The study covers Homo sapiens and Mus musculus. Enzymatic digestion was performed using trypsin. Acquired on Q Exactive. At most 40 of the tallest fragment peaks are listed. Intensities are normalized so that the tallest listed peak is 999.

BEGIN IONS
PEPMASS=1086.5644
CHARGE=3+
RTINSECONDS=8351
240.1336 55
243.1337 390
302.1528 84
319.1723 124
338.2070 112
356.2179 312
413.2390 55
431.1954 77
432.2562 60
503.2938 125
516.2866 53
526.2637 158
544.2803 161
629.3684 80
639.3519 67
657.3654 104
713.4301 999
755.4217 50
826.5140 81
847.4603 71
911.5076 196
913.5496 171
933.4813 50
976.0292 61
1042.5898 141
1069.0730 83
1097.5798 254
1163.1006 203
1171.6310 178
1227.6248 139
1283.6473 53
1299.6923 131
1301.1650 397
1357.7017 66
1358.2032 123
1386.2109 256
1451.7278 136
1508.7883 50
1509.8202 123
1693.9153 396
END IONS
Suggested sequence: ELLMGIFEMGWEKPSPIQEESIPIALSGR 90%
Monoisotopic mass: 3256.6512 Da
Error: +6.2 ppm
Backbone bonds with an ion: 22 of 28
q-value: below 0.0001
Precursor neutral mass: 3256.671 Da
Peak labels:
243.1337  b2
302.1528  internal-LMG
319.1723  y3
338.2070  b3-H2O
356.2179  b3
432.2562  y4
503.2938  y5
516.2866  a5
544.2803  b5
629.3684  a6
639.3519  b6-H2O
657.3654  b6
713.4301  y7
755.4217  y14^2+
826.5140  y8
847.4603  y16^2+
911.5076  y17^2+
913.5496  y9
933.4813  b8
976.0292  y18^2+
1042.5898  y10
1069.0730  y19^2+
1097.5798  y20^2+
1163.1006  y21^2+
1171.6310  y11
1227.6248  y22^2+
1299.6923  y12
1301.1650  y23^2+
1357.7017  y24^2+
1358.2032  y24^2+ M+1
1386.2109  y25^2+
1451.7278  y26^2+
1509.8202  y14
1693.9153  y16